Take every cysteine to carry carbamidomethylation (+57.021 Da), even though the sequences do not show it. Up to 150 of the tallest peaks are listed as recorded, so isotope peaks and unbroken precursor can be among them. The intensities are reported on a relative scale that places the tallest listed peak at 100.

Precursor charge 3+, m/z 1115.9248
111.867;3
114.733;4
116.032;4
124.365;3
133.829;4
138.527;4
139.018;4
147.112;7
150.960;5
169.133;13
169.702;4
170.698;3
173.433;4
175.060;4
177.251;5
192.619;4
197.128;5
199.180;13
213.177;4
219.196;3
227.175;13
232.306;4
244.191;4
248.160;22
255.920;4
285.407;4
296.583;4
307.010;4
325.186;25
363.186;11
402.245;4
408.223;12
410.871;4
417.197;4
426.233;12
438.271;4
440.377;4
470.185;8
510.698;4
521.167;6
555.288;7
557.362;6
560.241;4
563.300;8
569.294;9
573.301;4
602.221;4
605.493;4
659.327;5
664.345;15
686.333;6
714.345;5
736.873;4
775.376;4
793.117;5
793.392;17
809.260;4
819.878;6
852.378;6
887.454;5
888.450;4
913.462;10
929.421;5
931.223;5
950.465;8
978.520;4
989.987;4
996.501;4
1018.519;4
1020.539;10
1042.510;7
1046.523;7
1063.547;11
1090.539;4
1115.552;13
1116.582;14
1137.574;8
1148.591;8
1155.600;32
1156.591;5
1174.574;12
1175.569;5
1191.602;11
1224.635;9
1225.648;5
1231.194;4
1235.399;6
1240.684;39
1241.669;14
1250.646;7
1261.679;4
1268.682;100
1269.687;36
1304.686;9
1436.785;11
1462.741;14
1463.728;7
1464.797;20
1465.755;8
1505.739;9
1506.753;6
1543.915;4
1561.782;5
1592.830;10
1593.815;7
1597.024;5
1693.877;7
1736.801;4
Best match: LLEGEENRITIPVQTFSNLQIR[Deamidated]ETSLDTK (confidence 98%)
Modified residues: citrullination on R22
Chemical formula: C145H241N39O51
Precursor error: +1.9 ppm
Bond coverage: 16 of 28
Species: Homo sapiens
Observed mass: 3344.753 Da
Order taken from the database: E3-T10, P12-V13, F16-N18, S25-L26
Peaks accounted for:
147.11 y1+
169.13 int PV-CO
197.13 int PV
199.18 a2+
227.18 b2+
248.16 y2+
325.19 int PVQ
363.19 y3+
417.20 int TSLD
426.23 int PVQT
438.27 int IPVQ
563.30 y5+
569.29 b10-H2O++
573.30 int PVQTF
664.35 y6+
775.38 y7-H2O+
793.39 y7+
950.47 y8+
1046.52 y9-NH3+
1063.55 y9+
1137.57 b10-H2O+
1155.60 b10+
1174.57 y10-NH3+
1175.57 y10-NH3+ 13C
1191.60 y10+
1240.68 a11+
1250.65 b11-H2O+
1268.68 b11+
1269.69 b11+ 13C
1304.69 y11+
1464.80 b13+
1592.83 b14+
1693.88 b15+

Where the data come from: Species: Homo sapiens. Conditions of this sample: clinical group: histologically normal; time: adult; material: spinal cord; extract: basic reversed-phase peptide fractionation; method: basic reversed-phase fractionation, LTQ Orbitrap Elite; fraction: 20. Protease used: trypsin. Acquired with HCD fragmentation.